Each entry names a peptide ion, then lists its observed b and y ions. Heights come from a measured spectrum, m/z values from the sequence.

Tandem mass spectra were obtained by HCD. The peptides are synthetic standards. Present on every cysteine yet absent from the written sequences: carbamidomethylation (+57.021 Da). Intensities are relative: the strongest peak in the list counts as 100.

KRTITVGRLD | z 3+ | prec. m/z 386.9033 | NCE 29
Masse 134.045, Int. 3 y1
Masse 247.129, Int. 2 y2
Masse 250.171, Int. 4 b4 2+
Masse 280.164, Int. 7 y5 2+
Masse 285.203, Int. 2 b2
Masse 300.695, Int. 3 b5 2+
Masse 330.687, Int. 3 y6 2+
Masse 350.229, Int. 1 b6 2+
Masse 386.251, Int. 4 b3
Masse 403.230, Int. 3 y3
Masse 456.791, Int. 2 b8 2+
Masse 460.251, Int. 100 y4
Masse 499.335, Int. 8 b4
Masse 515.804, Int. 9 y9 2+
Masse 559.320, Int. 60 y5
Masse 600.383, Int. 5 b5
Masse 660.367, Int. 27 y6

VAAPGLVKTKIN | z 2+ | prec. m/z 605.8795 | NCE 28
Masse 133.061, Int. 8 y1
Masse 171.113, Int. 16 b2
Masse 242.150, Int. 12 b3
Masse 246.145, Int. 3 y2
Masse 339.203, Int. 1 b4
Masse 475.287, Int. 2 y4
Masse 483.311, Int. 2 b10 2+
Masse 485.308, Int. 100 y9 2+
Masse 509.308, Int. 3 b6
Masse 520.827, Int. 39 y10 2+
Masse 539.853, Int. 10 b11 2+
Masse 556.345, Int. 7 y11 2+
Masse 603.382, Int. 5 y5
Masse 608.377, Int. 2 b7
Masse 702.451, Int. 4 y6
Masse 815.535, Int. 1 y7
Masse 872.556, Int. 3 y8
Masse 965.614, Int. 3 b10
Masse 969.609, Int. 18 y9
Masse 1040.646, Int. 2 y10

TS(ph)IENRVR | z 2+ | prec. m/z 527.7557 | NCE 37
Masse 175.119, Int. 69 y1
Masse 272.669, Int. 100 y4 2+
Masse 274.187, Int. 20 y2
Masse 337.191, Int. 9 y5 2+
Masse 393.733, Int. 20 y6 2+
Masse 430.288, Int. 3 y3
Masse 544.331, Int. 11 y4
Masse 673.374, Int. 18 y5

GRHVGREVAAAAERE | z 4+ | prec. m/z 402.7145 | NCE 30
Masse 148.060, Int. 2 y1
Masse 176.098, Int. 1 b3 2+
Masse 214.130, Int. 5 b2
Masse 252.624, Int. 5 y4 2+
Masse 264.812, Int. 9 b7 3+
Masse 288.143, Int. 3 y5 2+
Masse 297.835, Int. 11 b8 3+
Masse 304.162, Int. 16 y2
Masse 321.514, Int. 13 b9 3+
Masse 332.194, Int. 3 b6 2+
Masse 345.193, Int. 3 b10 3+
Masse 351.189, Int. 5 b3
Masse 396.715, Int. 22 b7 2+
Masse 433.204, Int. 41 y3
Masse 446.249, Int. 39 b8 2+
Masse 481.768, Int. 100 b9 2+
Masse 504.241, Int. 82 y4
Masse 517.286, Int. 91 b10 2+
Masse 552.805, Int. 26 b11 2+
Masse 575.278, Int. 37 y5
Masse 579.797, Int. 3 y11 2+
Masse 588.323, Int. 2 b12 2+
Masse 629.331, Int. 2 y12 2+
Masse 646.315, Int. 10 y6

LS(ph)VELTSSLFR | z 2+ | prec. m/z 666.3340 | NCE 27
Masse 175.119, Int. 6 y1
Masse 281.090, Int. 13 b2
Masse 322.187, Int. 8 y2
Masse 435.271, Int. 6 y3
Masse 476.759, Int. 1 y8 2+
Masse 509.201, Int. 11 b4
Masse 522.303, Int. 15 y4
Masse 526.293, Int. 2 y9 2+
Masse 609.336, Int. 57 y5
Masse 710.383, Int. 100 y6
Masse 823.467, Int. 65 y7
Masse 952.510, Int. 59 y8
Masse 1051.578, Int. 20 y9
Masse 1218.577, Int. 5 y10

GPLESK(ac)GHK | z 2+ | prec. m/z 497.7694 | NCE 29
Masse 147.113, Int. 11 y1
Masse 155.081, Int. 86 b2
Masse 268.166, Int. 28 b3
Masse 284.172, Int. 8 y2
Masse 341.193, Int. 15 y3
Masse 364.190, Int. 2 y6 2+
Masse 397.208, Int. 13 b4
Masse 420.732, Int. 10 y7 2+
Masse 424.717, Int. 1 b8 2+
Masse 469.259, Int. 49 y8 2+
Masse 484.240, Int. 2 b5
Masse 511.299, Int. 14 y4
Masse 598.331, Int. 73 y5
Masse 654.346, Int. 1 b6
Masse 727.373, Int. 100 y6
Masse 840.457, Int. 72 y7
Masse 848.426, Int. 10 b8

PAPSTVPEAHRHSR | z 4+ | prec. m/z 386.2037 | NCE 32
Masse 169.097, Int. 8 b2
Masse 175.119, Int. 7 y1
Masse 262.151, Int. 2 y2
Masse 266.150, Int. 2 b3
Masse 330.506, Int. 12 y8 3+
Masse 346.689, Int. 3 y5 2+
Masse 353.182, Int. 3 b4
Masse 382.207, Int. 25 y6 2+
Masse 399.210, Int. 8 y3
Masse 446.728, Int. 25 y7 2+
Masse 454.230, Int. 10 b5
Masse 495.255, Int. 100 y8 2+
Masse 544.789, Int. 2 y9 2+
Masse 595.313, Int. 1 y10 2+
Masse 638.829, Int. 3 y11 2+

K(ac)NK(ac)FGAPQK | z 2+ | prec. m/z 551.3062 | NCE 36
Masse 147.113, Int. 15 y1
Masse 275.171, Int. 9 y2
Masse 285.156, Int. 33 b2
Masse 330.179, Int. 2 b5 2+
Masse 372.224, Int. 100 y3
Masse 443.261, Int. 11 y4
Masse 455.261, Int. 32 b3
Masse 500.283, Int. 28 y5
Masse 602.330, Int. 2 b4
Masse 647.351, Int. 29 y6
Masse 659.351, Int. 4 b5
Masse 730.388, Int. 7 b6
Masse 817.457, Int. 19 y7
Masse 827.441, Int. 2 b7
Masse 931.500, Int. 14 y8

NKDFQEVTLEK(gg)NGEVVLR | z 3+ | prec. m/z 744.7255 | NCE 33
Masse 175.119, Int. 21 y1
Masse 243.145, Int. 15 b2
Masse 288.203, Int. 18 y2
Masse 317.153, Int. 2 b5 2+
Masse 358.172, Int. 13 b3
Masse 381.674, Int. 5 b6 2+
Masse 387.271, Int. 21 y3
Masse 431.209, Int. 2 b7 2+
Masse 481.733, Int. 7 b8 2+
Masse 486.340, Int. 28 y4
Masse 505.241, Int. 7 b4
Masse 514.796, Int. 9 y8 2+
Masse 579.317, Int. 4 y9 2+
Masse 615.382, Int. 14 y5
Masse 633.299, Int. 8 b5
Masse 635.859, Int. 5 y10 2+
Masse 672.404, Int. 73 y6
Masse 686.383, Int. 4 y11 2+
Masse 723.865, Int. 1 b11 2+
Masse 735.917, Int. 1 y12 2+
Masse 762.342, Int. 23 b6
Masse 780.886, Int. 1 b12 2+
Masse 786.447, Int. 100 y7
Masse 861.410, Int. 16 b7
Masse 962.458, Int. 12 b8
Masse 1028.585, Int. 39 y8
Masse 1075.542, Int. 7 b9
Masse 1157.627, Int. 32 y9
Masse 1204.584, Int. 7 b10
Masse 1270.711, Int. 13 y10
Masse 1371.759, Int. 18 y11
Masse 1470.828, Int. 4 y12
Masse 1599.870, Int. 2 y13

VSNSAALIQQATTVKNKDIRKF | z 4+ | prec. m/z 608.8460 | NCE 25
Masse 166.086, Int. 57 y1
Masse 187.108, Int. 60 b2
Masse 282.187, Int. 3 y4 2+
Masse 301.151, Int. 7 b3
Masse 388.183, Int. 13 b4
Masse 459.220, Int. 7 b5
Masse 516.967, Int. 7 y13 3+
Masse 524.817, Int. 3 y8 2+
Masse 530.257, Int. 13 b6
Masse 559.653, Int. 20 y14 3+
Masse 563.366, Int. 13 y4
Masse 574.351, Int. 3 y9 2+
Masse 585.664, Int. 3 b17 3+
Masse 597.348, Int. 30 y15 3+
Masse 624.875, Int. 7 y10 2+
Masse 635.042, Int. 23 y16 3+
Masse 643.341, Int. 23 b7
Masse 658.721, Int. 57 y17 3+
Masse 675.399, Int. 33 y11 2+
Masse 678.393, Int. 3 y5
Masse 682.400, Int. 47 y18 3+
Masse 710.917, Int. 40 y12 2+
Masse 711.411, Int. 77 y19 3+
Masse 749.425, Int. 97 y20 3+
Masse 774.946, Int. 53 y13 2+
Masse 778.436, Int. 100 y21 3+
Masse 838.976, Int. 57 y14 2+
Masse 895.518, Int. 40 y15 2+
Masse 952.060, Int. 23 y16 2+
Masse 987.578, Int. 20 y17 2+
Masse 1023.097, Int. 10 y18 2+
Masse 1066.613, Int. 7 y19 2+

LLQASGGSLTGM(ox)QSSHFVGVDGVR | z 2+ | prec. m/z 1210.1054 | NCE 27
Masse 331.209, Int. 100 y3
Masse 446.236, Int. 20 y4
Masse 602.326, Int. 60 y6
Masse 701.394, Int. 20 y7
Masse 848.462, Int. 20 y8
Masse 1097.021, Int. 20 y22 2+